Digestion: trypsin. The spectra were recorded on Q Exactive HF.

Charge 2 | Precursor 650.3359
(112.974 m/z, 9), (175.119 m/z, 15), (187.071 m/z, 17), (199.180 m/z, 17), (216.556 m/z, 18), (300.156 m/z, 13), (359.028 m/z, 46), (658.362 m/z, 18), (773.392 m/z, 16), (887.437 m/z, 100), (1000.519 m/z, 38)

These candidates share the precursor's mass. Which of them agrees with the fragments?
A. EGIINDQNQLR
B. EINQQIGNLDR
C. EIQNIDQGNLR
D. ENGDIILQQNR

Chosen: A (EGIINDQNQLR).

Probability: 0.99
Matched peaks:
  175.119 y1
  187.071 b2
  300.156 b3
  658.362 y5
  773.392 y6
  887.437 y7
  1000.519 y8